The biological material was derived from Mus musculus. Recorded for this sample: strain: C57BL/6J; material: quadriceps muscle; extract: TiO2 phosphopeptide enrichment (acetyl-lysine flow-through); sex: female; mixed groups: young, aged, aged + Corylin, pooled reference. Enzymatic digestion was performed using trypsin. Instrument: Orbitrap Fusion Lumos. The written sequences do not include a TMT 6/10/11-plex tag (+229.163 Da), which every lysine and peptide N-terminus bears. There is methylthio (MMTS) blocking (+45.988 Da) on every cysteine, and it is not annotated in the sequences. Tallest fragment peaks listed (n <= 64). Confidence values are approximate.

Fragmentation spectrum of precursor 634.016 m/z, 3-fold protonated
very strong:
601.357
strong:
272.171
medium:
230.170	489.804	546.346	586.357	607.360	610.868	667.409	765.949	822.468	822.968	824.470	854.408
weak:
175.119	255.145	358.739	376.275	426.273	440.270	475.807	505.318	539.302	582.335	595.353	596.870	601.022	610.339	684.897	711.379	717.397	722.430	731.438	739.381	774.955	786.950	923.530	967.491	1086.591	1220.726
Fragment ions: y1 175.12 | y2 272.17 | b2++ 358.74 | b3++ 440.27 | b4++ 489.80 | b5++ 546.35 | b6 1220.73 | b6++ 610.87 | b7++ 667.41 | b8++ 731.44 | y2-NH3 255.15 | y5-H3PO4 582.34 | y6-H3PO4 711.38 | y8-H3PO4 923.53 | y9-H3PO4 1086.59 | b8-H2O++ 722.43 | b9-H3PO4++ 765.95 | parent-H3PO4+++ 601.36 | whole tag 230.17
Assignment: EKYVLELQS(+79.97)PR
P(correct): 99%
Modified residues: phosphorylation on S9 | Formula: C77[13C]8H141N18[15N]2O26P | Explained intensity: 70% | Cleavages seen: 9 of 10 | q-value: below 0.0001 | Protein: Isoform 2 of PDZ and LIM domain protein 7 (Pdlim7, Q3TJD7-2) | Taxon: Mus musculus | Neutral mass: 1899.026 Da | Order not fixed by the main ion series: E1-K2